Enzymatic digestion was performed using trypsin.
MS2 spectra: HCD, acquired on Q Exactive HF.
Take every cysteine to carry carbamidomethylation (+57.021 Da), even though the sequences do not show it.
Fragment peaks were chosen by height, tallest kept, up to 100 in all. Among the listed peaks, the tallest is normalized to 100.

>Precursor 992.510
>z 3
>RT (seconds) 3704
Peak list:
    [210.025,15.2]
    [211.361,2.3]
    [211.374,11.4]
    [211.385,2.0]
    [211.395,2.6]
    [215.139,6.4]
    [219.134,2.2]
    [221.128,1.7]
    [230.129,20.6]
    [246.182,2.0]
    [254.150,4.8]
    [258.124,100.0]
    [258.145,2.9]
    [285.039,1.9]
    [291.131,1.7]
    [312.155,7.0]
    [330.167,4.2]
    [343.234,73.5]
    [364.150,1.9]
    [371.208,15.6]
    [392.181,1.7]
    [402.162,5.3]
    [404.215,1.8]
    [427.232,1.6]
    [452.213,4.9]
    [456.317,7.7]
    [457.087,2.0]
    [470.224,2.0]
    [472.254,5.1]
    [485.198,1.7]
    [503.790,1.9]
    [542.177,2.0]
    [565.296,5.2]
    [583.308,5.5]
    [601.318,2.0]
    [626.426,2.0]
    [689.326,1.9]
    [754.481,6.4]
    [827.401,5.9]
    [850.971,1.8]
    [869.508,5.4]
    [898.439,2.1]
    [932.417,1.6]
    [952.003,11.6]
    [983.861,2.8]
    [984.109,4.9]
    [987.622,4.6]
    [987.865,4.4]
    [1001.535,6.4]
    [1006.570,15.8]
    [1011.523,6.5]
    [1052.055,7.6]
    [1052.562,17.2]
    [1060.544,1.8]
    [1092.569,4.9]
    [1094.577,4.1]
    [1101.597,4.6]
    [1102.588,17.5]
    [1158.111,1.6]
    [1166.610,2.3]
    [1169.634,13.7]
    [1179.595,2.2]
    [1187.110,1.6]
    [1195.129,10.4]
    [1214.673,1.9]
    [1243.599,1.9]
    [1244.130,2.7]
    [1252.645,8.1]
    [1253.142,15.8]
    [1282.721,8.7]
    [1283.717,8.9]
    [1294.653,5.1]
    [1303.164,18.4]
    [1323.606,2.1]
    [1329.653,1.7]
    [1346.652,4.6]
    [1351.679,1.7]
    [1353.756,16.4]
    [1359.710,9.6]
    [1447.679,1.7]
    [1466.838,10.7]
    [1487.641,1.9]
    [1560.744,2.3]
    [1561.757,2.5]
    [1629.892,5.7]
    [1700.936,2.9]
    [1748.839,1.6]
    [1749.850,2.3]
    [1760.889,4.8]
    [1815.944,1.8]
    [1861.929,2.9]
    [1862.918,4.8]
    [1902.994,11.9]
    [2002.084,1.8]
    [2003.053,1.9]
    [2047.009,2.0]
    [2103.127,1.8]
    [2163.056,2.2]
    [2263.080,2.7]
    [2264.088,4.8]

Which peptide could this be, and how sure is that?
1. AWLTDGQTTVSDAYLALYHDQGLIPVK (secure)

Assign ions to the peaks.
246.182 y2, 343.234 y3, 456.317 y4, 626.426 y6, 754.481 y7, 869.508 y8, 1006.570 y9, 503.790 y9++, 1169.634 y10, 1282.721 y11, 1353.756 y12, 1466.838 y13, 1629.892 y14, 1700.936 y15, 850.971 y15++, 1815.944 y16, 1902.994 y17, 952.003 y17++, 2002.084 y18, 1001.535 y18++, 2103.127 y19, 1052.055 y19++, 1102.588 y20++, 1166.610 y21++, 1195.129 y22++, 1252.645 y23++, 1303.164 y24++, 1359.710 y25++, 258.124 b2, 371.208 b3, 472.254 b4, 1158.111 y21-NH3++, 1244.130 y23-NH3++, 1294.653 y24-NH3++, 230.129 a2, 215.139 int LT, 312.155 int LTD-H2O, 330.167 int LTD, 402.162 int TDGQ, 1052.562 y19++ 13C, 1253.142 y23++ 13C, 1283.717 y11 13C

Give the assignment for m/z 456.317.
m/z 456.317, ion y4, the last 4 residues (IPVK), charge 1+.